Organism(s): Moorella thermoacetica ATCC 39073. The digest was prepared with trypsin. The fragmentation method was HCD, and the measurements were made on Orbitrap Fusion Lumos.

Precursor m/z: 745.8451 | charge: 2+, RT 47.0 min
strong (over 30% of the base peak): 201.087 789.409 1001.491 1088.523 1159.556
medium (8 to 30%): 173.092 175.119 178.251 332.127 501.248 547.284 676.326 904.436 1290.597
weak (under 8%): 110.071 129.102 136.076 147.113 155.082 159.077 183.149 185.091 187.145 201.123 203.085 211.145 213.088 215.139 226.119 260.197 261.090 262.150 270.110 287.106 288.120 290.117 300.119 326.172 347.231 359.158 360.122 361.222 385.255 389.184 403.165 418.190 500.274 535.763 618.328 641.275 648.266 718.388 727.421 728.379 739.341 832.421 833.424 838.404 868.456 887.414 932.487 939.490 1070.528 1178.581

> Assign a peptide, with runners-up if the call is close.
AEMASPDLEGEVSR, 0.99

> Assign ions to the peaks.
159.077 = AS internal, 173.092 = a2, 175.119 = y1, 185.091 = SP internal, 201.087 = b2, 203.085 = MA internal, 213.088 = PD internal, 261.090 = EM internal, 262.150 = y2, 290.117 = MAS internal, 300.119 = SPD internal, 326.172 = PDL internal, 332.127 = b3, 361.222 = y3, 403.165 = b4, 501.248 = y9^2, 535.763 = y10-H2O^2, 547.284 = y5, 641.275 = PDLEGE internal, 676.326 = y6, 789.409 = y7, 887.414 = y8-NH3, 904.436 = y8, 1001.491 = y9, 1088.523 = y10, 1159.556 = y11, 1290.597 = y12

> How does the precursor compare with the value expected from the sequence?
The computed m/z is 745.8432; the error is therefore +2.5 ppm.